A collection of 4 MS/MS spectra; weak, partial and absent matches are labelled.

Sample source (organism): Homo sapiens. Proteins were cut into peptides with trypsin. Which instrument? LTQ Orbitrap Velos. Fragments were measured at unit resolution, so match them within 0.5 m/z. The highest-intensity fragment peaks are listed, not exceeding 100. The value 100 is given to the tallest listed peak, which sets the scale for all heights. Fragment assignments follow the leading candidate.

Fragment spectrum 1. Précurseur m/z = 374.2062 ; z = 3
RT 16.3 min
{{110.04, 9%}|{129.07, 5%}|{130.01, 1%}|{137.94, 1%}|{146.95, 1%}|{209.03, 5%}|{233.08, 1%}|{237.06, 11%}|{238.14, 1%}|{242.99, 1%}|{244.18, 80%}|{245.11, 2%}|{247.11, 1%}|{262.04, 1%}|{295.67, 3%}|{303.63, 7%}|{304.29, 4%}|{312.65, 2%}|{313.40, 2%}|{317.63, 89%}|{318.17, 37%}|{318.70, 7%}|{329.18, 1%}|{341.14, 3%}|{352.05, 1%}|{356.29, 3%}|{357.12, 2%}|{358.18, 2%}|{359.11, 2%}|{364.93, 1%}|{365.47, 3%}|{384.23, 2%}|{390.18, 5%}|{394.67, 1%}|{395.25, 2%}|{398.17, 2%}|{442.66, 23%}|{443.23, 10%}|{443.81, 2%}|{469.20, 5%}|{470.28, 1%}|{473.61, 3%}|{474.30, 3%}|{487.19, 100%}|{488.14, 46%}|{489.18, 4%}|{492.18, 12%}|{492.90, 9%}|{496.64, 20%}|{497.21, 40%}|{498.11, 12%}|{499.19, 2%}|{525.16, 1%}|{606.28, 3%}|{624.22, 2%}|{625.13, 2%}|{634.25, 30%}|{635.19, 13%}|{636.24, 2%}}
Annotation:
110.04: immonium H
129.07: y1-H2O+
237.06: b2+
244.18: y4++
317.63: b5++
384.23: b3+
390.18: y3+
442.66: y7++
487.19: y4+
492.18: y8++
497.21: b4+
498.11: b4+ isotope
634.25: b5+
635.19: b5+ isotope
Peptide: HVFIHPGWK [99%]

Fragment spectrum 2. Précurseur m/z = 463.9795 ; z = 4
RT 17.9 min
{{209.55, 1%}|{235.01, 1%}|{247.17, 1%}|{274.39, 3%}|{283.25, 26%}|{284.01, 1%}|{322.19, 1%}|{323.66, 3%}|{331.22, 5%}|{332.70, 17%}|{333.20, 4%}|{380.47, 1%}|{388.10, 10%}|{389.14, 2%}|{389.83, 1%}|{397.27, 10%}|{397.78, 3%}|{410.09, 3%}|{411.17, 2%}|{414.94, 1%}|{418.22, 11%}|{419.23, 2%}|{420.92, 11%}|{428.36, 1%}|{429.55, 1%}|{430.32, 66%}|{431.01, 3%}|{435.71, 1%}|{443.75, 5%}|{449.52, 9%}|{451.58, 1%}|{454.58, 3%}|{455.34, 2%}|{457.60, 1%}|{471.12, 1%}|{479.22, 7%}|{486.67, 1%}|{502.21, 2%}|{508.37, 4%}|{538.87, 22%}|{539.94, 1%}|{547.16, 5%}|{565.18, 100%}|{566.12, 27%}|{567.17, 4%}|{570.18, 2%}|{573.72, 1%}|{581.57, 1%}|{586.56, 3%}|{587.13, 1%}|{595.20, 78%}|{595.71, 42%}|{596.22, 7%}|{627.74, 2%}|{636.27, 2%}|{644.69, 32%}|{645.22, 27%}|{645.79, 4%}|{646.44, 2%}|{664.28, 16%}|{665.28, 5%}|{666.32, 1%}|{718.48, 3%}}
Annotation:
283.25: y5++
331.22: y3+
332.70: y6++
397.27: b10+++
418.22: y4+
419.23: y4+ isotope
430.32: b11+++
538.87: b9++
547.16: y5-H2O+
565.18: y5+
566.12: y5+ isotope
595.20: b10++
644.69: b11++
664.28: y6+
665.28: y6+ isotope
718.48: b12++
Peptide: HEEAHHTAYLVFSPSK [90%]

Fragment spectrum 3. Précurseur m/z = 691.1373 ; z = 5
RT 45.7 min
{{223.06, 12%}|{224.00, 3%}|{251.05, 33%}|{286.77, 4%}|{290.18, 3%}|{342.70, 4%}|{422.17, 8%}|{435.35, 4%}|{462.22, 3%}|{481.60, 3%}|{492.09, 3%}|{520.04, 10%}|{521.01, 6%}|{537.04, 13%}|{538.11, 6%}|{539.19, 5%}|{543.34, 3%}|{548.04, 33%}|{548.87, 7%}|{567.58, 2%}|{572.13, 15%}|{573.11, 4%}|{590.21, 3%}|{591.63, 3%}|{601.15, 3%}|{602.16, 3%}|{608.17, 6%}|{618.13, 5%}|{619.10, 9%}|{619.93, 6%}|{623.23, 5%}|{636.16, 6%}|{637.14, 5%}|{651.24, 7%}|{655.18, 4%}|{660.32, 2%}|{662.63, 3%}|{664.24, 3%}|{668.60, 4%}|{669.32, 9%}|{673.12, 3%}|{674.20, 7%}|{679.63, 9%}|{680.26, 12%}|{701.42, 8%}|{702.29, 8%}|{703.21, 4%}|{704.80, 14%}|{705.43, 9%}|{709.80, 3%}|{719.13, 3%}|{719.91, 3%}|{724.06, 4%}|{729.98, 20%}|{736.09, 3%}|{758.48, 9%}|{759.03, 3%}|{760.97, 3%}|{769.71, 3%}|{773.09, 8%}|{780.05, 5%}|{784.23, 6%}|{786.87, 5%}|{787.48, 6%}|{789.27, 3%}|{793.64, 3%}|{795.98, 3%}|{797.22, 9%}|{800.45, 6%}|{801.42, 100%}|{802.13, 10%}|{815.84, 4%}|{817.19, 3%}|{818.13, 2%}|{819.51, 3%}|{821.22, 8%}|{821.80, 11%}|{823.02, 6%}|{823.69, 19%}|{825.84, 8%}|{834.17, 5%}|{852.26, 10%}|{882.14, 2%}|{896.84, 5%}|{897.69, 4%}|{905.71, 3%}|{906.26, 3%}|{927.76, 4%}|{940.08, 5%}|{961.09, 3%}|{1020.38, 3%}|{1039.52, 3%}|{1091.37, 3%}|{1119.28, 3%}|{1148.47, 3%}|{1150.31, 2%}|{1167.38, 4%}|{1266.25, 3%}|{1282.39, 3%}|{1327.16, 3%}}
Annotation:
223.06: a2+
251.05: b2+
422.17: b4+
435.35: y3+
520.04: b5-NH3+
537.04: b5+
538.11: b5+ isotope
572.13: y4+
573.11: y4+ isotope
619.10: b6-NH3+
636.16: b6+
669.32: b18+++
701.42: y5+
773.09: y13++
800.45: y6+
821.80: y14++
852.26: b8+
1020.38: y8+
1167.38: b11+
1282.39: b12+
Peptide: YSGNDVTDISDDRFPKPPEIANGYVEHLFR [99%]

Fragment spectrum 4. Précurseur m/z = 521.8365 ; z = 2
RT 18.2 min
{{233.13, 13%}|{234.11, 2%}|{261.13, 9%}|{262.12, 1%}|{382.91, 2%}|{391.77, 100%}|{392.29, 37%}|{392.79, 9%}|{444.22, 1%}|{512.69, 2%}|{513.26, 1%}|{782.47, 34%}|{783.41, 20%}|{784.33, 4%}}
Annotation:
233.13: a2+
261.13: b2+
391.77: y7++
512.69: prec-H2O++
782.47: y7+
783.41: y7+ isotope
Peptide: FIPLKPTVK [65%]